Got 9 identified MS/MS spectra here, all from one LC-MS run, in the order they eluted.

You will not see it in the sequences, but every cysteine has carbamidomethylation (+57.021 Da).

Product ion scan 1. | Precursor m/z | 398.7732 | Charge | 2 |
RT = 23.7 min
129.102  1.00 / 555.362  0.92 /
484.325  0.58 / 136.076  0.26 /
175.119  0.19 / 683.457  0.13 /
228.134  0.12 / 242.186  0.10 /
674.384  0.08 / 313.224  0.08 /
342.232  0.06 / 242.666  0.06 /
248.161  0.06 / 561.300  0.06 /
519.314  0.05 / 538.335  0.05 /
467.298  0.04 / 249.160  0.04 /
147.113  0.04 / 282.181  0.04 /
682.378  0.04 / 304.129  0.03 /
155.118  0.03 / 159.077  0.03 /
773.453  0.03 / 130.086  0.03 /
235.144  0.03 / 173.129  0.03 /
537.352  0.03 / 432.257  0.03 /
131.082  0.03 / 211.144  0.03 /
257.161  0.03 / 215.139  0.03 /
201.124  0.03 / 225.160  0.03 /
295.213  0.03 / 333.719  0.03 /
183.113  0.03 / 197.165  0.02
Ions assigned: y1 +R = 175.119, y4 +PLV = 484.325, y4++ = 242.666, y5 +A = 555.362, y6 +K = 683.457, y6++ = 342.232, b2 +LK = 242.186, b3 +A = 313.224, y2-NH3 = 257.161, y4-NH3 = 467.298, y5-NH3 = 538.335, y6-NH3++ = 333.719, b2-NH3 = 225.160, b3-H2O = 295.213, internal-PL = 211.144, internal-APL = 282.181
Best match: LKAPLVR
Assignment confidence: high
Not ruled out: nothing close
Molecular formula: C37H69N11O8
Intensity explained: 52%
Backbone bonds with an ion: 4 of 6
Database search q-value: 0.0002
Residues the ladder does not order: P4-V6

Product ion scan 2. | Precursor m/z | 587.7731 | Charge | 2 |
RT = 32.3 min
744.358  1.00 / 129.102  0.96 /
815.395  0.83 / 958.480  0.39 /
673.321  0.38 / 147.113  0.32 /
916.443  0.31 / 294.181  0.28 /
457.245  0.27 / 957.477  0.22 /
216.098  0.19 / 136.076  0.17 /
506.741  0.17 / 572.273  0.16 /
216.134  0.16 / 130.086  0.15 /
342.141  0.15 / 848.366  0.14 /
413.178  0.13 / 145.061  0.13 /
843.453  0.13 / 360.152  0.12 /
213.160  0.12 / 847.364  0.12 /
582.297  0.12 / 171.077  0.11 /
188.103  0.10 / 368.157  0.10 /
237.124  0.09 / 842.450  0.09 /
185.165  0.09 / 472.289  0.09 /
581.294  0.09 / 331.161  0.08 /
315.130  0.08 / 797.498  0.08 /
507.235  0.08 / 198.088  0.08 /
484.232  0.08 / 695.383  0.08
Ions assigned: y1 +K = 147.113, y2 +F = 294.181, y3 +Y = 457.245, y4 +D = 572.273, y5 +T = 673.321, y6 +A = 744.358, y7 +A = 815.395, y8 +T = 916.443, b2 +GS = 145.061, b4 +NT = 360.152, y1-H2O = 129.102, y1-NH3 = 130.086, y9-H2O++ = 506.741, y9-NH3++ = 507.235, b4-H2O = 342.141, b5-H2O = 413.178, internal-NT-CO = 188.103, internal-NT-H2O = 198.088, internal-NT = 216.098, imm. Y = 136.076
Best match: GSNTAATDYFK
Assignment confidence: high
Not ruled out: nothing close
Molecular formula: C51H75N13O19
Intensity explained: 71%
Backbone bonds with an ion: 9 of 10
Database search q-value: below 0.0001
Residues the ladder does not order: G1-S2

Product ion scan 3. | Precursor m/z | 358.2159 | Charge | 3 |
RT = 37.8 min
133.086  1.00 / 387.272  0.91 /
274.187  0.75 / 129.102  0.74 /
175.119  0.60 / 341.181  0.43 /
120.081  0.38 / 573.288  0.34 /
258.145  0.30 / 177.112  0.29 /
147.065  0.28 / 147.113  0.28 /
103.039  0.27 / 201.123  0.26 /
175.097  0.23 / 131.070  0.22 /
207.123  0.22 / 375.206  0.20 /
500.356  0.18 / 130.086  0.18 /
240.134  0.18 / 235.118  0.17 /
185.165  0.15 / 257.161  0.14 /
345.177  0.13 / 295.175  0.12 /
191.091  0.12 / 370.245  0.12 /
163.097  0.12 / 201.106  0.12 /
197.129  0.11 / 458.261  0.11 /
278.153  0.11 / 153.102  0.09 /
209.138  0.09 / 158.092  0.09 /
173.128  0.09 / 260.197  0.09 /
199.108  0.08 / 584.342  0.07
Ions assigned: y1 +R = 175.119, y2 +V = 274.187, y3 +L = 387.272, y4 +I = 500.356, b2 +KE = 258.145, b3 +S = 345.177, b4 +L = 458.261, b5 +D = 573.288, y1-NH3 = 158.092, y2-NH3 = 257.161, y3-NH3 = 370.245, b2-H2O = 240.134
Best match: KESLDILVR
Assignment confidence: high
Not ruled out: nothing close
Molecular formula: C47H85N13O15
Intensity explained: 37%
Backbone bonds with an ion: 7 of 8
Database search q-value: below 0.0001
Residues the ladder does not order: K1-E2

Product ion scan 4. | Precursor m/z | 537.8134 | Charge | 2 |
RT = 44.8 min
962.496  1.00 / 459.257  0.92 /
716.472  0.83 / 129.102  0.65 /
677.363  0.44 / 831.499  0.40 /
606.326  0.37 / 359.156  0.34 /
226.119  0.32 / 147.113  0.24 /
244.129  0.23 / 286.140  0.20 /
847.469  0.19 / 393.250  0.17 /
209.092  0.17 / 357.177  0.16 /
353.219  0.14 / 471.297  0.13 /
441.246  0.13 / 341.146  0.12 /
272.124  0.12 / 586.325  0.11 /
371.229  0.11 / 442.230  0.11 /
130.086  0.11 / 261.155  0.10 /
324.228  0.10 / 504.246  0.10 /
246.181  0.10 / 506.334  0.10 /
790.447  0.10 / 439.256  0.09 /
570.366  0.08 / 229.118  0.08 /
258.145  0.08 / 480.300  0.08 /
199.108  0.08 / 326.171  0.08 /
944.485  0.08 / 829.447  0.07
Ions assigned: y1 +K = 147.113, y2 +V = 246.181, y3 +F = 393.250, y4 +L = 506.334, y6 +PL = 716.472, y7 +D = 831.499, y8++ +K = 480.300, b2 +DK = 244.129, b3 +D = 359.156, b7 = 829.447, y1-H2O = 129.102, y1-NH3 = 130.086, y8-H2O++ = 471.297, b2-H2O = 226.119, b3-H2O = 341.146, internal-PLL = 324.228, internal-DPL = 326.171, internal-DPLL = 439.256, internal-PLLFV = 570.366
Best match: DKDPLLFVK
Assignment confidence: high
Not ruled out: nothing close
Molecular formula: C51H83N11O14
Intensity explained: 47%
Backbone bonds with an ion: 7 of 8
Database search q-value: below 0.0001
Residues the ladder does not order: P4-L5

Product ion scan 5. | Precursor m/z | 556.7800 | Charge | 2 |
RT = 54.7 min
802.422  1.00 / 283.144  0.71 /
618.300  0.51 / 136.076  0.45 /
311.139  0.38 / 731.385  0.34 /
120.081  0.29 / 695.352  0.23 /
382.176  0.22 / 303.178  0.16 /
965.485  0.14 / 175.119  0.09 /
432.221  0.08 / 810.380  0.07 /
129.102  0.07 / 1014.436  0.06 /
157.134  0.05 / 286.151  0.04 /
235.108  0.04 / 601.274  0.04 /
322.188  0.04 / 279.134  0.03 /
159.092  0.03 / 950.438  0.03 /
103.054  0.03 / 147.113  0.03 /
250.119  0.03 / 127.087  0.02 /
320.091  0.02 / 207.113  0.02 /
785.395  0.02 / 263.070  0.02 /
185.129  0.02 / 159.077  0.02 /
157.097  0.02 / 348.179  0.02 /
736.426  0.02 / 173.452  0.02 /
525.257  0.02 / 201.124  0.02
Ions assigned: y1 +R = 175.119, y2 +Q = 303.178, y3 +E = 432.221, y4 +W = 618.300, y5 +I = 731.385, y6 +A = 802.422, y7 +Y = 965.485, b2 +FY = 311.139, b3 +A = 382.176, b6 +IWE = 810.380, y2-NH3 = 286.151, y4-NH3 = 601.274, y6-NH3 = 785.395, a2 = 283.144, internal-AI-CO = 157.134, internal-AI = 185.129, internal-YA-CO = 207.113, internal-YA = 235.108, imm. F = 120.081, imm. Y = 136.076, imm. W = 159.092
Best match: FYAIWEQR
Assignment confidence: high
Not ruled out: nothing close
Molecular formula: C54H73N13O13
Intensity explained: 87%
Backbone bonds with an ion: 7 of 7
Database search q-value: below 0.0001
Residues the ladder does not order: none

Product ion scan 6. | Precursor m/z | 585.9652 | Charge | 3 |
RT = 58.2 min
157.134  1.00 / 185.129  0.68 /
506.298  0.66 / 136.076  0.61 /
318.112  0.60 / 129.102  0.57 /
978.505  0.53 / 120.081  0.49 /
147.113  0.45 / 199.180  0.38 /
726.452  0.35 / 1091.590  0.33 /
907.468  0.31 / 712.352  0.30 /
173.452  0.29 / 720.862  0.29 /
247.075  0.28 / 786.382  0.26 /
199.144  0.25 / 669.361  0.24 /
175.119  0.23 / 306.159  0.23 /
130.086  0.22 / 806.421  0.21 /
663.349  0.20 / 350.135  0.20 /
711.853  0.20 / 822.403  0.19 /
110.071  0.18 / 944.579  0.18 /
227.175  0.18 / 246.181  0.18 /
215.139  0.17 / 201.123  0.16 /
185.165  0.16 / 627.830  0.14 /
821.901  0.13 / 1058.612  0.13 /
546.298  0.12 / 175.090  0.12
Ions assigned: y1 +K = 147.113, y2 +V = 246.181, y4 +PY = 506.298, y5 +Y = 669.361, y6 +H = 806.421, y7 +T = 907.468, y8 +A = 978.505, y9 +L = 1091.590, y9++ = 546.298, y10++ +Y = 627.830, y11++ +A = 663.349, y12++ +D = 720.862, y13++ +M = 786.382, y14++ +A = 821.901, b2 +LA = 185.129, y1-H2O = 129.102, y1-NH3 = 130.086, y12-H2O++ = 711.853, y12-NH3++ = 712.352, a2 = 157.134, internal-MD = 247.075, internal-AMD = 318.112, internal-DAY = 350.135, imm. H = 110.071, imm. Y = 136.076, y14++ iso1 = 822.403
Best match: LAMDAYLATHYPYVK
Assignment confidence: high
Not ruled out: nothing close
Molecular formula: C83H122N18O22S
Intensity explained: 73%
Backbone bonds with an ion: 13 of 14
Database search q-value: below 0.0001
Residues the ladder does not order: P12-Y13

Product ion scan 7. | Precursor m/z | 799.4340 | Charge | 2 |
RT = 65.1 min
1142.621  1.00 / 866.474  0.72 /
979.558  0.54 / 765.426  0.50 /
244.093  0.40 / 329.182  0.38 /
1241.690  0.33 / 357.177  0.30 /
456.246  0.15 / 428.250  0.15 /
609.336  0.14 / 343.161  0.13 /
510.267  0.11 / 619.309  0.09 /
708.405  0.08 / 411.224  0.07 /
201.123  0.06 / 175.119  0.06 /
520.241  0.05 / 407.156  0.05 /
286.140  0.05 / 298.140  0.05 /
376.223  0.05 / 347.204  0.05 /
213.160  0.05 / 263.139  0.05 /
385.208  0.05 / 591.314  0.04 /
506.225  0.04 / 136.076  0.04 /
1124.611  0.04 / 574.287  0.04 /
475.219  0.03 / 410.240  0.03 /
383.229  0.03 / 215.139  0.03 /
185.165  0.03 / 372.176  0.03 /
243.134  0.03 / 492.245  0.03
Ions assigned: y1 +R = 175.119, y3 +TA = 347.204, y4 +Y = 510.267, y5 +V = 609.336, y6 +V = 708.405, y7 +G = 765.426, y8 +T = 866.474, y9 +L = 979.558, y10 +Y = 1142.621, y11 +V = 1241.690, b3 +AGD = 244.093, b4 +I = 357.177, b5 +V = 456.246, b6 +Y = 619.309, y10-H2O = 1124.611, a4 = 329.182, a5 = 428.250, a6 = 591.314, internal-IV-CO = 185.165, internal-IV = 213.160, internal-LT = 215.139, internal-VY = 263.139, internal-GDI = 286.140, internal-IVY = 376.223, internal-GDIV = 385.208, imm. Y = 136.076
Best match: AGDIVYLTGVVYTAR
Assignment confidence: high
Not ruled out: nothing close
Molecular formula: C73H116N18O22
Intensity explained: 89%
Backbone bonds with an ion: 11 of 14
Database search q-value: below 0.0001
Residues the ladder does not order: A1-D3, T13-A14

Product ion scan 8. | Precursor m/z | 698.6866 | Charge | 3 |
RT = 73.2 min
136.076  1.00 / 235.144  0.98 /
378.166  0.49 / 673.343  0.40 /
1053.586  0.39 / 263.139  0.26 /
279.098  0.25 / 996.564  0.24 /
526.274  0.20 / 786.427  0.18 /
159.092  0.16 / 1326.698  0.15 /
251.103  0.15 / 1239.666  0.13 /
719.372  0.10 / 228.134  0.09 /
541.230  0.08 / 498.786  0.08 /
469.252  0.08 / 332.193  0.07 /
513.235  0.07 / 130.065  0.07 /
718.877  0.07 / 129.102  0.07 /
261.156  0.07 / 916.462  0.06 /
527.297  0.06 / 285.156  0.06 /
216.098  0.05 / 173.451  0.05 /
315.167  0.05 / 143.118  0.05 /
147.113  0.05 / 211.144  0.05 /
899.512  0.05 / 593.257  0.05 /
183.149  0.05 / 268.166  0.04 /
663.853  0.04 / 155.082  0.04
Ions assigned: y1 +K = 147.113, y2 +N = 261.156, y3 +A = 332.193, y4 +H = 469.252, y5 +G = 526.274, y6 +F = 673.343, y7 +I = 786.427, y8 +L = 899.512, y9 +P = 996.564, y9++ = 498.786, y10 +G = 1053.586, y10++ = 527.297, y11 +W = 1239.666, y12 +S = 1326.698, y12++ = 663.853, y16++ = 916.462, b2 +YV = 263.139, b3 +D = 378.166, b4 +Y = 541.230, y1-H2O = 129.102, y3-NH3 = 315.167, y13-H2O++ = 718.877, y13-NH3++ = 719.372, a2 = 235.144, a4 = 513.235, internal-GP = 155.082, internal-PL-CO = 183.149, internal-PL = 211.144, internal-QS = 216.098, internal-VQ = 228.134, internal-DY-CO = 251.103, internal-GPL = 268.166, internal-DY = 279.098, imm. Y = 136.076, imm. W = 159.092
Best match: YVDYVQSWGPLIFGHANK
Assignment confidence: high
Not ruled out: nothing close
Molecular formula: C100H140N24O26
Intensity explained: 96%
Backbone bonds with an ion: 15 of 17
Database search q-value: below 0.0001
Residues the ladder does not order: Y1-V2, V5-Q6

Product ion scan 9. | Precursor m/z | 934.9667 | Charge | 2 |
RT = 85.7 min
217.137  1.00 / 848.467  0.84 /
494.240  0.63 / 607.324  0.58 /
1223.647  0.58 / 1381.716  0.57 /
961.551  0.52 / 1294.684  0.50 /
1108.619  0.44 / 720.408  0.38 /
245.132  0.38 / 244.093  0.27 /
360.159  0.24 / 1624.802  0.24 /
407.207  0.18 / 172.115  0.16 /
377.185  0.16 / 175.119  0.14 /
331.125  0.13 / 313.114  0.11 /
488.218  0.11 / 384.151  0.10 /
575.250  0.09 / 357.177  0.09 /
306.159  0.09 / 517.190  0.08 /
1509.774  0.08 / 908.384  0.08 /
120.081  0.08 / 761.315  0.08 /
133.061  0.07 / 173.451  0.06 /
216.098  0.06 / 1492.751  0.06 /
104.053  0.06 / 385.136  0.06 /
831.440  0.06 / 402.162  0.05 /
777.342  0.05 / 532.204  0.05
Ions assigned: y1 +R = 175.119, y2 +M = 306.159, y3 +T = 407.207, y4 +S = 494.240, y5 +L = 607.324, y6 +I = 720.408, y7 +Q = 848.467, y8 +I = 961.551, y9 +F = 1108.619, y10 +D = 1223.647, y11 +A = 1294.684, y12 +S = 1381.716, y13 +Q = 1509.774, y14 +D = 1624.802, b2 +MI = 245.132, b3 +D = 360.159, b4 +Q = 488.218, b5 +S = 575.250, b7 +AD = 761.315, b8 +F = 908.384, y7-NH3 = 831.440, y13-NH3 = 1492.751, a2 = 217.137, internal-QS = 216.098, internal-DQ = 244.093, internal-DQS-H2O = 313.114, internal-DQS = 331.125, internal-IDQ = 357.177, internal-DQSA = 402.162, imm. M = 104.053, imm. F = 120.081
Best match: MIDQSADFIQILSTMR
Assignment confidence: high
Not ruled out: nothing close
Molecular formula: C80H133N21O26S2
Intensity explained: 92%
Backbone bonds with an ion: 14 of 15
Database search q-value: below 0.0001
Residues the ladder does not order: M1-I2

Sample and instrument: Species listed for the study: Sulfurospirillum multivorans and Sulfurospirillum cavolei NBRC 109482. Sample details: material: cells; extract: crude extract, short SDS gel cleanup. Digestion was done with trypsin. Measured on Orbitrap Fusion (HCD).